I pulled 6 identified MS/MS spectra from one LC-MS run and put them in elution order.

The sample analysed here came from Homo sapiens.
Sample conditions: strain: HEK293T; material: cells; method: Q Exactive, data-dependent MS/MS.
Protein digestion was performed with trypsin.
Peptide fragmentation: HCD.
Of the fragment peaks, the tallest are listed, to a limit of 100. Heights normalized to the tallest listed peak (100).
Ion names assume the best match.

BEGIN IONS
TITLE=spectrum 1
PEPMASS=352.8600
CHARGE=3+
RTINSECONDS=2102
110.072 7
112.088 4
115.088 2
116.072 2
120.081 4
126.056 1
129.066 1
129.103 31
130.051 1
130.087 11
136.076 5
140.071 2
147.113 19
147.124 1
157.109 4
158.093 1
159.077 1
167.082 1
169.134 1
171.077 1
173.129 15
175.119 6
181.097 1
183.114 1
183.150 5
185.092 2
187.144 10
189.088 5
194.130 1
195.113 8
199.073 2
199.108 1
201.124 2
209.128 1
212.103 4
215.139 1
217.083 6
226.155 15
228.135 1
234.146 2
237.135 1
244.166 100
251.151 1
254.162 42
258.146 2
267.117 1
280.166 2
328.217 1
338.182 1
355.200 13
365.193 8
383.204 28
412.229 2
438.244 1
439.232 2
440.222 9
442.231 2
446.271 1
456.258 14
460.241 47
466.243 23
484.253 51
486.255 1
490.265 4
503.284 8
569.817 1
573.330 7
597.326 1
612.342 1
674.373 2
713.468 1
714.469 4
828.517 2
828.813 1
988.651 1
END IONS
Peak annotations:
147.113 → y1
244.166 → y2
460.241 → y4
573.330 → y5
674.373 → y6
254.162 → b2
383.204 → b3
484.253 → b4
129.103 → y1-H2O
130.087 → y1-NH3
226.155 → y2-H2O
355.200 → y3-H2O
442.231 → y4-H2O
237.135 → b2-NH3
365.193 → b3-H2O
466.243 → b4-H2O
456.258 → a4
173.129 → IS-CO internal
183.114 → IS-H2O internal
187.144 → TI-CO internal
189.088 → SE-CO internal
199.073 → SE-H2O internal
201.124 → IS internal
215.139 → TI internal
217.083 → SE internal
112.088 → Imm-R-NH3
First choice: RPETISEPK (90%)

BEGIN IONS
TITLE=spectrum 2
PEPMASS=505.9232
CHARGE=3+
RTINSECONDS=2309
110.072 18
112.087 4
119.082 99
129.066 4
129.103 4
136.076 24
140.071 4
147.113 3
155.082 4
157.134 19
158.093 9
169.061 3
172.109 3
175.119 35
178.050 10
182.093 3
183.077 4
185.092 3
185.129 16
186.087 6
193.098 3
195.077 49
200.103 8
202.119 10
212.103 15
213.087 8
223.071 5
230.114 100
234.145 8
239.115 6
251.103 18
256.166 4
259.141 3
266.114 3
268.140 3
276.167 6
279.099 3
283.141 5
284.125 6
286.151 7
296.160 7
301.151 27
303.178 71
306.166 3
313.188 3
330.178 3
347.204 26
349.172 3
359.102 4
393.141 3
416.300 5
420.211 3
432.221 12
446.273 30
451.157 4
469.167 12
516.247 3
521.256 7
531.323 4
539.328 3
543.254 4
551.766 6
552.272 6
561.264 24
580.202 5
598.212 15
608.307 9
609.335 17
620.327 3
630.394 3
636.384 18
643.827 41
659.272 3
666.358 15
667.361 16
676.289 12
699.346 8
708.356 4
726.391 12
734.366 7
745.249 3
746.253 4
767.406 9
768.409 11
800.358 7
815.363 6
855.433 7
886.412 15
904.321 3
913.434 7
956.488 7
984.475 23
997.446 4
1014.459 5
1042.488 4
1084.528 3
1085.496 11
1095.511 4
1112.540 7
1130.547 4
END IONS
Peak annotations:
175.119 → y1
303.178 → y2
432.221 → y3
561.264 → y4
676.289 → y5
516.247 → y8++
551.766 → y9++
608.307 → y10++
643.827 → y11++
230.114 → b2
301.151 → b3
158.093 → y1-NH3
286.151 → y2-NH3
543.254 → y4-H2O
815.363 → y6-NH3
1014.459 → y8-NH3
1085.496 → y9-NH3
699.346 → y12-NH3++
212.103 → b2-H2O
213.087 → b2-NH3
283.141 → b3-H2O
284.125 → b3-NH3
666.358 → b7-H2O
202.119 → a2
157.134 → AL-CO internal
172.109 → QA-CO internal
185.129 → AL internal
200.103 → QA internal
256.166 → ALA internal
313.188 → QAL internal
112.087 → Imm-R-NH3
552.272 → y9++ 13C
First choice: TQALAQARDEEQR (99%)
Probable second peptide in the scan: HTDDEM[Oxidation]TGYVATR/3 at m/z 504.55, with b2 239.115, y2 276.167, y3 347.204, y4 446.273, b4 469.167, b5 598.212, y5 609.335, b6 745.249, y7 767.406

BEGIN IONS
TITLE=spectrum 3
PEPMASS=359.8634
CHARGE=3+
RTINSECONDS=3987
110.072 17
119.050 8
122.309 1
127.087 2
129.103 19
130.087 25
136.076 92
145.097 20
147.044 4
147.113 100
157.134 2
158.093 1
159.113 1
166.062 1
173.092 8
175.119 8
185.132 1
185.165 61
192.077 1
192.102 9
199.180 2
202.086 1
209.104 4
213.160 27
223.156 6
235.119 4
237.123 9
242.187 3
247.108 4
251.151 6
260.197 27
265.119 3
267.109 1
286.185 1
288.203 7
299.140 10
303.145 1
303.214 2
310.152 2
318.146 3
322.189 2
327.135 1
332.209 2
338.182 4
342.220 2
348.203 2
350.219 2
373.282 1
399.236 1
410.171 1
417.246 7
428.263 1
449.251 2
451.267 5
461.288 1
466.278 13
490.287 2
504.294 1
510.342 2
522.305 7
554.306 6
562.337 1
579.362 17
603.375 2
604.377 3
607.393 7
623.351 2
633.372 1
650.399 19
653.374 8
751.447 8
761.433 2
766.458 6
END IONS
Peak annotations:
147.113 → y1
303.214 → y2
466.278 → y3
579.362 → y4
650.399 → y5
751.447 → y6
327.135 → b2
129.103 → y1-H2O
130.087 → y1-NH3
286.185 → y2-NH3
449.251 → y3-NH3
562.337 → y4-NH3
633.372 → y5-NH3
410.171 → b3-H2O
299.140 → a2
145.097 → TA-CO internal
173.092 → TA internal
237.123 → YT-CO internal
247.108 → YT-H2O internal
265.119 → YT internal
504.294 → ALYR internal
136.076 → Imm-Y
First choice: YYTALYRK (99%)

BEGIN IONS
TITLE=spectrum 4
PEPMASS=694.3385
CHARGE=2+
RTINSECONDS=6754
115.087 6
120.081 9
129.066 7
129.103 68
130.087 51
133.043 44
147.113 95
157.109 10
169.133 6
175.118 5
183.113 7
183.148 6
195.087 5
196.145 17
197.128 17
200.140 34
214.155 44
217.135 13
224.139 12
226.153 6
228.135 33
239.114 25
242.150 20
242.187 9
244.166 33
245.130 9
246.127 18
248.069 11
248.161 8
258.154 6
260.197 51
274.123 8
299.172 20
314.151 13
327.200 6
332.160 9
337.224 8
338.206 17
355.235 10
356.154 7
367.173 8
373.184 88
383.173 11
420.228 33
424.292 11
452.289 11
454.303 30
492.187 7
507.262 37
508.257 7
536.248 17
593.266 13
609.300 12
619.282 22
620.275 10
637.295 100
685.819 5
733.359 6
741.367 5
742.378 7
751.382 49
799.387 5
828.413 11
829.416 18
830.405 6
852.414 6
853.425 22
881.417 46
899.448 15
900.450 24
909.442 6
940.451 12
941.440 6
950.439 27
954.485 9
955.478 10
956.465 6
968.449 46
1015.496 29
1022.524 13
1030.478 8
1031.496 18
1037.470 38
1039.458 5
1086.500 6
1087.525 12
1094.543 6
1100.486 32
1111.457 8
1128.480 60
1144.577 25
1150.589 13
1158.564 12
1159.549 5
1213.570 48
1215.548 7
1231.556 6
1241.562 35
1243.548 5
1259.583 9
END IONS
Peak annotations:
147.113 → y1
260.197 → y2
420.228 → y3
507.262 → y4
751.382 → y6
1015.496 → y8
258.154 → b2
373.184 → b3
536.248 → b4
637.295 → b5
881.417 → b7
968.449 → b8
1128.480 → b9
1241.562 → b10
129.103 → y1-H2O
130.087 → y1-NH3
242.187 → y2-H2O
356.154 → b3-NH3
619.282 → b5-H2O
950.439 → b8-H2O
1111.457 → b9-NH3
609.300 → a5
853.425 → a7
940.451 → a8
1100.486 → a9
1213.570 → a10
685.819 → parent-NH3++
217.135 → PF-CO internal
245.130 → PF internal
246.127 → C[Carbamidomethyl]L-CO internal
248.069 → SC[Carbamidomethyl] internal
274.123 → C[Carbamidomethyl]L internal
314.151 → PFS-H2O internal
332.160 → PFS internal
120.081 → Imm-F
133.043 → Imm-C(cam)
First choice: RTDYTPFSC[Carbamidomethyl]LK (99%)

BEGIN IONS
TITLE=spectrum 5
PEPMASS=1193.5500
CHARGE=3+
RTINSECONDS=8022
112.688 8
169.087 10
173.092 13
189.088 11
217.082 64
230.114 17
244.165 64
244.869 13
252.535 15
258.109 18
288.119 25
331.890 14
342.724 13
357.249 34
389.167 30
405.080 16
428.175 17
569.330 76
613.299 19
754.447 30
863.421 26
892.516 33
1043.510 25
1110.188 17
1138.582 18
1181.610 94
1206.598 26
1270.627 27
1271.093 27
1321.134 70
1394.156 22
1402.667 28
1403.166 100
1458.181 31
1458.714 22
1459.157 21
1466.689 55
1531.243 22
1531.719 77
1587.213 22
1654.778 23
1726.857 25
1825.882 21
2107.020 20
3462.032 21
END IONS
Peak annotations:
244.165 → y2
357.249 → y3
569.330 → y5
754.447 → y7
1181.610 → y11
1654.778 → y15
863.421 → y16++
1321.134 → y24++
1402.667 → y25++
1466.689 → y26++
217.082 → b2
288.119 → b3
389.167 → b4
1394.156 → y25-NH3++
1458.181 → y26-NH3++
189.088 → a2
173.092 → AT internal
230.114 → TQ internal
258.109 → QE internal
428.175 → PSQD internal
613.299 → PSQDGK internal
1403.166 → y25++ 13C
First choice: SEATQEQYTESEEQLVASEEQPSQDGKPDLPK picked at isotope +1 (85%); or anything else (15%)

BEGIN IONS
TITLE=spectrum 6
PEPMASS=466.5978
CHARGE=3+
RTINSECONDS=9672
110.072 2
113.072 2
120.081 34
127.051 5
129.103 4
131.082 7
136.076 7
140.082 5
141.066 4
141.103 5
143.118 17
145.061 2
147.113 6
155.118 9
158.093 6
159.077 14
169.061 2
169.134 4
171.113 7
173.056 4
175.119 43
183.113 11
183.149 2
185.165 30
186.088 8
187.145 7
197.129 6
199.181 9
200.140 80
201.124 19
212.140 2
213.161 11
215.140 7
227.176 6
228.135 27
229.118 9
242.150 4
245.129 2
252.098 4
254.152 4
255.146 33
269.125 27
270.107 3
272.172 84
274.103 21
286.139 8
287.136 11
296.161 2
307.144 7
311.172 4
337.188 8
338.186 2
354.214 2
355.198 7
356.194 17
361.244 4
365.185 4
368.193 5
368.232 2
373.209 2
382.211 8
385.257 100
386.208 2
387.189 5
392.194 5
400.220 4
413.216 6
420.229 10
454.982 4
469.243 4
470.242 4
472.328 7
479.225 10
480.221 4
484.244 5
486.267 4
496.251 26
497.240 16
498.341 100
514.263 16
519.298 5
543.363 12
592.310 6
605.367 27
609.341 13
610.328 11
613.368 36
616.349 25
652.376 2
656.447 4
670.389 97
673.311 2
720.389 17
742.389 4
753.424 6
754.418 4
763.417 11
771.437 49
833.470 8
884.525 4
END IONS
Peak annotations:
175.119 → y1
272.172 → y2
385.257 → y3
498.341 → y4
613.368 → y5
670.389 → y6
771.437 → y7
884.525 → y8
228.135 → b2
356.194 → b3
413.216 → b4
514.263 → b5
158.093 → y1-NH3
255.146 → y2-NH3
368.232 → y3-NH3
652.376 → y6-H2O
753.424 → y7-H2O
754.418 → y7-NH3
338.186 → b3-H2O
496.251 → b5-H2O
497.240 → b5-NH3
609.341 → b6-H2O
200.140 → a2
486.267 → a5
131.082 → GT-CO internal
141.066 → GT-H2O internal
145.061 → GD-CO internal
159.077 → GT internal
173.056 → GD internal
186.088 → QG internal
187.145 → TI-CO internal
197.129 → TI-H2O internal
199.181 → IL-CO internal
201.124 → DI-CO internal
215.140 → TI internal
227.176 → IL internal
229.118 → DI internal
242.150 → IQ internal
269.125 → QGT-H2O internal
274.103 → TGD internal
286.139 → GDI internal
287.136 → QGT internal
373.209 → GTIT internal
387.189 → ITGD internal
400.220 → IQGT internal
First choice: NIQGTITGDILPR (99%)